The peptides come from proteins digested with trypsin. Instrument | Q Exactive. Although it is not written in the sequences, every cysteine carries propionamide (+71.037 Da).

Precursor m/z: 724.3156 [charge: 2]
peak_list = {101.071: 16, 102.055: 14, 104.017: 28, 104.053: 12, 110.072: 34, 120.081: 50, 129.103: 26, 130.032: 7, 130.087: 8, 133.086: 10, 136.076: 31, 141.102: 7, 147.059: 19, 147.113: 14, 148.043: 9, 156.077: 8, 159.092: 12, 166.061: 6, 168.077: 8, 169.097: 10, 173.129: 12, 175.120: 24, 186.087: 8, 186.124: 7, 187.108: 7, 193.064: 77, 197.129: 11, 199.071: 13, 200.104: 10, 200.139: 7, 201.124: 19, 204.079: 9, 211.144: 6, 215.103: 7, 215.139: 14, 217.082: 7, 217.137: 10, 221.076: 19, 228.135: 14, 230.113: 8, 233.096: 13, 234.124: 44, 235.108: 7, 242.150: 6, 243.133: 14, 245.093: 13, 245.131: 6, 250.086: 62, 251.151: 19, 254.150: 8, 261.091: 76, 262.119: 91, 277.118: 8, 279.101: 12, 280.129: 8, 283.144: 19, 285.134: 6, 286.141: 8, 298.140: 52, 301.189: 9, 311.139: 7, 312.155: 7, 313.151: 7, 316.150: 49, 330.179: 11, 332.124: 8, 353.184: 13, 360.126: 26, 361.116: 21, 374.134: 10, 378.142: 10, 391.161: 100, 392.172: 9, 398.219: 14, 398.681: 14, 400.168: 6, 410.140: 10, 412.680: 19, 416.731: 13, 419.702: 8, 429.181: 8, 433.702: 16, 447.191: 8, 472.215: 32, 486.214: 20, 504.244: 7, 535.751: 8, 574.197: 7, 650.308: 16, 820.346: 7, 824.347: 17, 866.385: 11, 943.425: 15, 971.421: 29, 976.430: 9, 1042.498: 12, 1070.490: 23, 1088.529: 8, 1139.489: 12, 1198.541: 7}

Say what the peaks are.
* 193.064 = y1 +C
* 250.086 = y2 +G
* 378.142 = y3 +Q
* 251.151 = b2 +LH
* 398.219 = b3 +F
* 650.308 = b5 +HD
* 824.347 = b6 +C
* 412.680 = b6^2
* 971.421 = b7 +F
* 486.214 = b7^2
* 1070.490 = b8 +V
* 535.751 = b8^2
* 1198.541 = b9 +Q
* 361.116 = y3-NH3
* 943.425 = a7
* 1042.498 = a8
* 101.071 = imm. Q
* 110.072 = imm. H
* 120.081 = imm. F

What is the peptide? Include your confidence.
LHFHDCFVQGC, very strong, 98%